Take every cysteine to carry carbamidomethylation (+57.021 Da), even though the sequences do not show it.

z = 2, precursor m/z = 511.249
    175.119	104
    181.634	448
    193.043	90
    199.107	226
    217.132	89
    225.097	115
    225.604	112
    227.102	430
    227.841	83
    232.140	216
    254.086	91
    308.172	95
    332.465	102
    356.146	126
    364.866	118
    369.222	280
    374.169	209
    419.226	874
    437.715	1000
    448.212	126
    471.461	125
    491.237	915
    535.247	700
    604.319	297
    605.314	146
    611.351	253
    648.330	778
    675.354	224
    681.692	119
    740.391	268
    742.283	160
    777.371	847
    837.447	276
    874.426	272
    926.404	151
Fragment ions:
  437.715 y8 2+
  777.371 y7
  648.330 y6
  535.247 y5
  227.102 int. PE
  874.426 y8
  199.107 int. PE-CO
  232.140 y2
  374.169 b3
  448.212 y4
  175.119 y1
  217.132 a2
Ranked matches:
- FPEISSEGR [99%]
Mods: none | Calculated mass: 1020.4876 Da | Intensity explained: 48% | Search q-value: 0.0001 | Organism: Saccharomyces cerevisiae | Order taken from the database: S6-E7
Another precursor seems to contribute: LAPEEIPPR [z=2] - y3 369.222, y5 611.351, y6 740.391, y7 837.447

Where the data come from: Source organism: Saccharomyces cerevisiae. Recorded for this sample: strain: BY4741; material: isolated vacuoles; genotype: vps35 deletion; time: stationary phase. The enzyme used for digestion was trypsin. Peptides were fragmented with HCD and the spectra were recorded on Orbitrap Eclipse.